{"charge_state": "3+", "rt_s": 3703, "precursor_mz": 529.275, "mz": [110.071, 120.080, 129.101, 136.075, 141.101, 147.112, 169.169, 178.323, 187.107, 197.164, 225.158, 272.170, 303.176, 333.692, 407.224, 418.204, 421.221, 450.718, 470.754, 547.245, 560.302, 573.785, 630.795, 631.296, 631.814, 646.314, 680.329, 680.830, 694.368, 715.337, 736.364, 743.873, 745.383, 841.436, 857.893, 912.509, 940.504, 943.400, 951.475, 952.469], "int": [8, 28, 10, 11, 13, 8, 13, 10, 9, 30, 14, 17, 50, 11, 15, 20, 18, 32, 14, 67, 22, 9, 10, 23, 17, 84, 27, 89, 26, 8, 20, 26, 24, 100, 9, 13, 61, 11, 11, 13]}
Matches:
  VC[Nethylmaleimide]RPLFVVEDQR: confident
Bonds covered: 7 of 11; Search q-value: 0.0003; Measured neutral mass: 1584.803 Da
Peak identities: 303.18: y2+ | 418.20: y3+ | 547.25: y4+ | 646.31: y5+ | 745.38: y6+ | 743.87: y11++ | 694.37: b5+ | 841.44: b6+ | 421.22: b6++ | 940.50: b7+ | 470.75: b7++ | 912.51: a7+ | 120.08: immonium F

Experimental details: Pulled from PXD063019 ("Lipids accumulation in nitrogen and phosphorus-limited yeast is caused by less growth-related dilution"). Species in the dataset: Yarrowia lipolytica and Rhodotorula toruloides. Conditions of this sample: strain: IFO0880; material: cells; method: label-free data-dependent acquisition, Orbitrap Fusion Lumos. The protease used was trypsin. Which fragmentation method? HCD.